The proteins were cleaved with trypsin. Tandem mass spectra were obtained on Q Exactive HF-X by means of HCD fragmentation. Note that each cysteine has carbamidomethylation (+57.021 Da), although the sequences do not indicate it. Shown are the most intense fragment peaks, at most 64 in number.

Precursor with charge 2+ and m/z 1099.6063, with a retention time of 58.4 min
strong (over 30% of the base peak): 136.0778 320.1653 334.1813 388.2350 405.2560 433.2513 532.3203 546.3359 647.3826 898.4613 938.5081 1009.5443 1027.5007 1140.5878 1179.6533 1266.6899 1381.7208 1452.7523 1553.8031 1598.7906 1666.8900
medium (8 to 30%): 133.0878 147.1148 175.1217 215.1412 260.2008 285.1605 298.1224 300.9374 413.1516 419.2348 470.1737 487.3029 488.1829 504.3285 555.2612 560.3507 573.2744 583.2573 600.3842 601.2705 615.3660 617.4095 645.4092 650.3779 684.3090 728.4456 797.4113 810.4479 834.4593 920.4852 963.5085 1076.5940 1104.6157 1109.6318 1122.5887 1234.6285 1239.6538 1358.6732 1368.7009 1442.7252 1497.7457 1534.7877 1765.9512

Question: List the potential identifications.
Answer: VGYIVLTADSGLAGAYSSNVIK (almost certain, 99%)

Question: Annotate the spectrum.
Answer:
136.08 → imm. Y
147.11 → y1
215.14 → int LT
260.20 → y2
320.17 → b3
334.18 → int GYI
405.26 → a4
433.25 → b4
504.33 → a5
532.32 → b5
560.35 → y5
617.41 → a6
645.41 → b6
647.38 → y6
728.45 → b7-H2O
810.45 → y7
938.51 → y9
1009.54 → y10
1104.62 → y11-H2O
1179.65 → y12
1266.69 → y13
1381.72 → y14
1452.75 → y15
1553.80 → y16
1666.89 → y17
1765.95 → y18

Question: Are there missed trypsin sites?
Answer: None present.

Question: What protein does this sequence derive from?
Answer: ATP synthase gamma chain (atpG, A0A1D2LG36, Brochothrix thermosphacta), residues 75 to 96.

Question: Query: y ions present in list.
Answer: y1, y2, y5, y6, y7, y9, y10, y12, y13, y14, y15, y16, y17 and y18.